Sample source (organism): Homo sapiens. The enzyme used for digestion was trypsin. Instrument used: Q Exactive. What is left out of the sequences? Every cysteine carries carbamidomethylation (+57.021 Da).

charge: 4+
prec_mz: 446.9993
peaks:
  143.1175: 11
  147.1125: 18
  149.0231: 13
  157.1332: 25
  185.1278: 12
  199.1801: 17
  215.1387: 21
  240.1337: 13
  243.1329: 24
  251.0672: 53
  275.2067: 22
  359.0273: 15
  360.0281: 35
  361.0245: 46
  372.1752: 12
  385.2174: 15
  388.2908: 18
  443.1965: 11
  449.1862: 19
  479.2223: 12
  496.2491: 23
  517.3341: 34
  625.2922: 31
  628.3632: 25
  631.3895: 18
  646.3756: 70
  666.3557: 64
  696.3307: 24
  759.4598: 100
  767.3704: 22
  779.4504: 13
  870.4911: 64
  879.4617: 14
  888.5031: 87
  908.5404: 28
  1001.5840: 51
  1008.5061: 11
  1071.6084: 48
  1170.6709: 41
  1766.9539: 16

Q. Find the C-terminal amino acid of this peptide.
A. Lysine, K.

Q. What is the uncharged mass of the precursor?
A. First m/z − 1.00728, then × 4: 1783.968 Da.

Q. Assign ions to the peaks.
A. 759.4598 (y_6), 888.5031 (y_7), 646.3756 (y_5), 870.4911 (y_7-H2O), 1001.5840 (y_8), 517.3341 (y_4), 625.2922 (b_5-NH3), 157.1332 (internal AL-CO), 628.3632 (y_5-H2O), 243.1329 (internal LE), 696.3307 (b_6-NH3), 496.2491 (b_4-NH3), 767.3704 (b_7-NH3), 275.2067 (y_2), 215.1387 (internal LE-CO), 388.2908 (y_3), 147.1125 (y_1), 385.2174 (b_3), 879.4617 (b_8-H2O), 240.1337 (b_2-NH3), 185.1278 (internal AL), 372.1752 (internal ELE), 1008.5061 (b_9-H2O)

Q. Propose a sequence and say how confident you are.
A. QKQQEAALELEELKK, probability 99%

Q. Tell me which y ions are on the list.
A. y1, y2, y3, y4, y5, y6, y7 and y8.

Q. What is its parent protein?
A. Caldesmon (CALD1, Q05682), residues 556 to 570.

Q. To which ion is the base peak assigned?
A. Ion y_6 is the peak at m/z 759.4598: the last 6 residues (LEELKK), charge 1+.